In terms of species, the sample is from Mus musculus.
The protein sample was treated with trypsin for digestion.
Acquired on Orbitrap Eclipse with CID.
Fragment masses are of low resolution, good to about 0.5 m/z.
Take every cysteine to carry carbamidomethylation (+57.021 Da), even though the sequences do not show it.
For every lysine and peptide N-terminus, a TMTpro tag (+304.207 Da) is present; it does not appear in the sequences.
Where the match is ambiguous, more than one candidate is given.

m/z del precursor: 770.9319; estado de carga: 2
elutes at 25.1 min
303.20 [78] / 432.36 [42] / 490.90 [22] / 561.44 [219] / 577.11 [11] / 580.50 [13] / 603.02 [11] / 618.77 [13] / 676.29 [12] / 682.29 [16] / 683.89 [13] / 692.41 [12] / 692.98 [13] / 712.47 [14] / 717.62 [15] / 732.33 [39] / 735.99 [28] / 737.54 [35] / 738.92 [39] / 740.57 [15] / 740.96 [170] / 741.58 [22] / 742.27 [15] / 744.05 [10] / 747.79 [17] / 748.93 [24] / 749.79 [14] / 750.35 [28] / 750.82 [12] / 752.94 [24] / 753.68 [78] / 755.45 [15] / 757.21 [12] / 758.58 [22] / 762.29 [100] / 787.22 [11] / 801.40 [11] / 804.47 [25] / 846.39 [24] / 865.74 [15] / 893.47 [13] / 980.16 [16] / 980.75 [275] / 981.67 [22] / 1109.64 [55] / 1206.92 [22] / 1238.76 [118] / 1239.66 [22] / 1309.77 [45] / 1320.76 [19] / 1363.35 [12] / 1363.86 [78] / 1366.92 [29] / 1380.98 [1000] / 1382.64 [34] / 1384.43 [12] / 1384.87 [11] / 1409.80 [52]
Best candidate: KQDEEQR, probability 99%
Chemical formula: C52[13C]14H111N15[15N]4O22
Theoretical neutral mass: 1539.8502 Da
Intensity explained: 32%
Protein: Calreticulin (Calr, P14211)
Position in protein: 360-366
Protein's organism: Mus musculus
Measured neutral mass: 1539.849 Da
Peptide ends: one end was not made by the enzyme
Order not shown by the fragments: Q2-D3
Explained peaks: 303.20 [y2], 432.36 [y3], 561.44 [y4], 737.54 [b1], 762.29 [parent-H2O++], 804.47 [y6], 980.75 [b3], 981.67 [b3 iso1], 1109.64 [b4], 1238.76 [b5], 1239.66 [b5 iso1], 1366.92 [b6]